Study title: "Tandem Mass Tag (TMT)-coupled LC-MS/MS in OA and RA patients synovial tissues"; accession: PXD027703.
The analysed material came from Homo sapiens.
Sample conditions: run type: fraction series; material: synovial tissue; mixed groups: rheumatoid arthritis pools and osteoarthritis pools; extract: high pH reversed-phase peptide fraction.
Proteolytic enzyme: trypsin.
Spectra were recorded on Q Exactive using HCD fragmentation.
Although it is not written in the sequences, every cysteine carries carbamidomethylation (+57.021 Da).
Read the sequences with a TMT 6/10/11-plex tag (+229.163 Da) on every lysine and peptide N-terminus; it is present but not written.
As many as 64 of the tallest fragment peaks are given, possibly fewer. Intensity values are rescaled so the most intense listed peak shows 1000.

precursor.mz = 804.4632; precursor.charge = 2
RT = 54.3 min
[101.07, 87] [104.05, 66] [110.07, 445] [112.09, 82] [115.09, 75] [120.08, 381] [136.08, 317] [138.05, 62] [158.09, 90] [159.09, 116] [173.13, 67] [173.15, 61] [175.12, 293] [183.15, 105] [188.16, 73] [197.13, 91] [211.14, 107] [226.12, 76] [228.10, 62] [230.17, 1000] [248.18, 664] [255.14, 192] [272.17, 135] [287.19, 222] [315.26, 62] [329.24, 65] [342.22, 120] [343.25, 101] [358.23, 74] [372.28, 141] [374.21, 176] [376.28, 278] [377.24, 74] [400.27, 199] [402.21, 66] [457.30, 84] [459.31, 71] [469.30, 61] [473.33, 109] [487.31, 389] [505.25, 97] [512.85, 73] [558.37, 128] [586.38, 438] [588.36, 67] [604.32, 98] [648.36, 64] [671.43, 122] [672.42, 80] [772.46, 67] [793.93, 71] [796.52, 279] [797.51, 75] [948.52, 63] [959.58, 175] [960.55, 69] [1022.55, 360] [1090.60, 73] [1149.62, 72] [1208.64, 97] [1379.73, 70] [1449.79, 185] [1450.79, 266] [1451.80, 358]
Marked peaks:
230.17,intact tag
586.38,b4+
487.31,b3+
120.08,F immonium
1022.55,y8+
136.08,Y immonium
175.12,y1+
796.52,b6+
287.19,b1+
400.27,b2+
255.14,y2-NH3+
374.21,PIY internal
959.58,b7+
372.28,a2+
272.17,y2+
604.32,PIYMV internal
1208.64,y10+
505.25,PIYM internal
158.09,y1-NH3+
112.09,R-NH3 immonium
459.31,a3+
402.21,y3-NH3+
104.05,M immonium
469.30,b3-H2O+
Peptide call: GLSVPIYMVFPR (confident)
Elemental formula: C74[13C]4H123N16[15N]O17S
Precursor error: +0.6 ppm
Backbone bonds with an ion: 8 of 11
Measured neutral mass: 1606.912 Da
Stretches of unproven order: P5-I6, M8-F10